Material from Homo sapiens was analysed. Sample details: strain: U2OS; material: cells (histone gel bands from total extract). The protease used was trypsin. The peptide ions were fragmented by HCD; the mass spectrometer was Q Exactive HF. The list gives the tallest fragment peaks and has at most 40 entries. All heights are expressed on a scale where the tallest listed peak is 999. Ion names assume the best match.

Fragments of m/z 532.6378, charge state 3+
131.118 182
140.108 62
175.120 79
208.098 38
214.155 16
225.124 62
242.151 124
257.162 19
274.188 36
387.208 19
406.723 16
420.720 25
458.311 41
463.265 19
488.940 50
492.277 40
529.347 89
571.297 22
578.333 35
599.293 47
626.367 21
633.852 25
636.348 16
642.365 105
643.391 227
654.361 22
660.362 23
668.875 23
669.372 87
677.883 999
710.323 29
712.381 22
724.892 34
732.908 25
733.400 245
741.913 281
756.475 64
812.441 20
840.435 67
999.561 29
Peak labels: {"175.120": "y1", "214.155": "a2", "225.124": "b2-NH3", "242.151": "b2", "257.162": "y2-NH3", "274.188": "y2", "420.720": "b7^2", "458.311": "y3", "529.347": "y4", "578.333": "y9^2", "626.367": "y5-NH3", "633.852": "y10-NH3^2", "642.365": "y10^2", "643.391": "y5", "668.875": "y11-H2O^2", "669.372": "y11-NH3^2", "677.883": "y11^2", "732.908": "y12-H2O^2", "733.400": "y12-NH3^2", "741.913": "y12^2", "756.475": "y6", "812.441": "a7", "840.435": "b7", "999.561": "y8"}
Ranked matches:
  LQAQRNELNAK[+56.0262]VR (confidence 0.90)
Elemental formula: C67H118N24O21 | Monoisotopic mass: 1594.8903 Da | Precursor mass error: +0.8 ppm | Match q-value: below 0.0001 | Protein's organism: Homo sapiens | Neutral mass: 1594.892 Da